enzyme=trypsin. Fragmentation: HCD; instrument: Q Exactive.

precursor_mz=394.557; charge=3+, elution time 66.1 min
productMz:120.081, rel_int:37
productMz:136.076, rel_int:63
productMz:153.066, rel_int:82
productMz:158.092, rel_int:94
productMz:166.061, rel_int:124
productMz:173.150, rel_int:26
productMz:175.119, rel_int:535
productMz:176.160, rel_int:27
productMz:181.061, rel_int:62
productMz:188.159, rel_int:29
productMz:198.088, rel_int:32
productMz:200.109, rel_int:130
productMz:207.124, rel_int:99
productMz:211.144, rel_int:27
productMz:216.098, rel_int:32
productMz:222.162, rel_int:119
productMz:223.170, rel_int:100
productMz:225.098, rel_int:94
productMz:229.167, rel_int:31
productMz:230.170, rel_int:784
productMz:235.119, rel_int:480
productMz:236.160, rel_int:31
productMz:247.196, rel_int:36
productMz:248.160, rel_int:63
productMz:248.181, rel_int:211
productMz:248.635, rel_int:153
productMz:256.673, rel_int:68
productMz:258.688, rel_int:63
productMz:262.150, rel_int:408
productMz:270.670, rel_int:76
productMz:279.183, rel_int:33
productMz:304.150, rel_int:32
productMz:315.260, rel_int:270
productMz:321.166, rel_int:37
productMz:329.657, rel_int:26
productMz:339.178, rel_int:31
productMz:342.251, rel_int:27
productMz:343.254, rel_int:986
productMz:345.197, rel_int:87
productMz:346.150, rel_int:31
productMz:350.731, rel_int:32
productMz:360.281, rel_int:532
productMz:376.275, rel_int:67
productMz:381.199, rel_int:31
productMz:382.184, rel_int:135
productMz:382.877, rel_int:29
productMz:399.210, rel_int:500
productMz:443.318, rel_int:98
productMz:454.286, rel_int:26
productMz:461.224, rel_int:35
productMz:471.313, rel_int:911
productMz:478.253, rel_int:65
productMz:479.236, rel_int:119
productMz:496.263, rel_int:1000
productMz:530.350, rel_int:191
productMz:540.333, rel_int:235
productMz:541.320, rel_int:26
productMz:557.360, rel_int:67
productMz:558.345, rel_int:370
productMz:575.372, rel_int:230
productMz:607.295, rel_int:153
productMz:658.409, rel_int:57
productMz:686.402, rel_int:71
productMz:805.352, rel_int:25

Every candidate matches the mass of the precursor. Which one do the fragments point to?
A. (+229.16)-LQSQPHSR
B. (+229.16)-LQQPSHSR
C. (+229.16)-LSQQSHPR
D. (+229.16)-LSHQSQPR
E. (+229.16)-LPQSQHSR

Result: A, (+229.16)-LQSQPHSR. The matched b and y ions number 10 for A, 6 for B, 6 for C, 2 for D and 5 for E.

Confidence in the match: very strong, 99%
Peak labels: 158.092 = y(1)-NH3, 175.119 = y(1), 198.088 = int. QS-H2O, 200.109 = y(3)++, 207.124 = int. PH-CO, 216.098 = int. QS, 225.098 = int. HS, 230.170 = tag ion, 235.119 = int. PH, 248.635 = y(4)++, 262.150 = y(2), 304.150 = y(5)-NH3++, 315.260 = a(1), 343.254 = b(1), 381.199 = y(3)-H2O, 382.184 = y(3)-NH3, 399.210 = y(3), 443.318 = a(2), 454.286 = b(2)-NH3, 471.313 = b(2), 478.253 = y(4)-H2O, 479.236 = y(4)-NH3, 496.263 = y(4), 530.350 = a(3), 540.333 = b(3)-H2O, 541.320 = b(3)-NH3, 558.345 = b(3), 607.295 = y(5)-NH3, 658.409 = a(4), 686.402 = b(4)